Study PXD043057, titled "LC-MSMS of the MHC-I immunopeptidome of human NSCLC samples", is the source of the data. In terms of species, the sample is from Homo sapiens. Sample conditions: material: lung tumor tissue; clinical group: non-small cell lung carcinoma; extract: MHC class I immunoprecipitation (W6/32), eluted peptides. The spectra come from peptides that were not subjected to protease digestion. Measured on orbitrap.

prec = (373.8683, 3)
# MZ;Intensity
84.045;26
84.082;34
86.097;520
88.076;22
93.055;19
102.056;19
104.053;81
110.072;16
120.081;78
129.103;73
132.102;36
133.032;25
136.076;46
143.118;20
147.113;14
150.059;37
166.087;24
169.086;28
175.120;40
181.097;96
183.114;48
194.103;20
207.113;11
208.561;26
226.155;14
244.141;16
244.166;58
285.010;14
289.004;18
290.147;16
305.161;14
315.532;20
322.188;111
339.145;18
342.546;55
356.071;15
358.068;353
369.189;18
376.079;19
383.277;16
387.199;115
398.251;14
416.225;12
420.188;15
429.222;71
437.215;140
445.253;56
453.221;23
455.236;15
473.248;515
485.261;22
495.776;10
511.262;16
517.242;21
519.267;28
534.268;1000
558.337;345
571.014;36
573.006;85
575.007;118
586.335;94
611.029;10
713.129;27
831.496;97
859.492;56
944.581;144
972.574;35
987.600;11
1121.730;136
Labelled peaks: y1+ +F (166.087), y2+ +R (322.188), y3+ +D (437.215), y4+ +P (534.268), b2+ +SR (244.141), b4+ +AT (416.225), b5+ +G (473.248), b6+ +I (586.335), y2-NH3+ (305.161), y3-NH3+ (420.188), y4-NH3+ (517.242), b5-H2O+ (455.236), a5+ (445.253), a6+ (558.337), PDR internal (369.189), imm L/I (86.097), imm F (120.081)
Sequences that fit:
- SRATGIPDRF | 99%
Formula: C48H78N16O15 | Explained intensity: 55% | Bonds covered: 7 of 9 | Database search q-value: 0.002